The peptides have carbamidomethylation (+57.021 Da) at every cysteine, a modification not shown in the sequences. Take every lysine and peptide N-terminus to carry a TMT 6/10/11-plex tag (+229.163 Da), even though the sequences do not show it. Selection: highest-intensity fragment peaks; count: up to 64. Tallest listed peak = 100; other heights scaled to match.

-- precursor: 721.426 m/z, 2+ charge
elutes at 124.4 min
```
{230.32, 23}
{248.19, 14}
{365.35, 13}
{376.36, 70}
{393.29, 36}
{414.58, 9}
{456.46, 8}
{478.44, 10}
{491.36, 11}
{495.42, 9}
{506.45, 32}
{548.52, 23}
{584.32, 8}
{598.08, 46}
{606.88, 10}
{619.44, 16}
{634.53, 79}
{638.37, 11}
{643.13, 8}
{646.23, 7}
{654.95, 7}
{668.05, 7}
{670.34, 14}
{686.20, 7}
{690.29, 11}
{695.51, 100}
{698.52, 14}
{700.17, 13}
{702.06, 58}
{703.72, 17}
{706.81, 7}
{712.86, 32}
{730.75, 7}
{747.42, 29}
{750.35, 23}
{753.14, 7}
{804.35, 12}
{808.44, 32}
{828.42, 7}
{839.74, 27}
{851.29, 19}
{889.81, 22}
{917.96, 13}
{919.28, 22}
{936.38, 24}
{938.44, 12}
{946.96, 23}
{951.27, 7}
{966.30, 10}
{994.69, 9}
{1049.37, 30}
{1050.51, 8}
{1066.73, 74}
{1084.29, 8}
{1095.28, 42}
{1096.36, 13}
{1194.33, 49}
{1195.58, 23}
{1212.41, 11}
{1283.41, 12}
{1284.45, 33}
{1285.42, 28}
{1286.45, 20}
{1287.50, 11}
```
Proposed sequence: YIQIGFDK
Reliability: secure
Elemental formula: C63[13C]8H110N12[15N]2O17
Monoisotopic mass: 1440.8382 Da
Matched intensity: 43%
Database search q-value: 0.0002
Protein's organism: Homo sapiens
Residues whose order the peaks leave open: none
Ion assignments: 365.35 a1, 376.36 y1, 393.29 b1, 478.44 a2, 491.36 y2, 506.45 b2, 634.53 b3, 638.37 y3, 695.51 y4, 712.86 precursor-H2O 2+, 747.42 b4, 804.35 b5, 808.44 y5, 936.38 y6, 1049.37 y7, 1050.51 y7 isotope, 1066.73 b7

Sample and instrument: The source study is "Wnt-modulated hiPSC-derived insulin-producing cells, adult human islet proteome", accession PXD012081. Species sampled: Homo sapiens. Experimental condition: run type: fraction series; material: hiPSC-derived pancreatic endocrine cells and adult pancreatic islets (mixed in TMT pool); extract: basic pH reversed-phase peptide fraction. Cleaved with trypsin. The mass spectrometer used was Orbitrap Fusion, with CID as the fragmentation method. Fragments were measured at unit resolution, so match them within 0.5 m/z.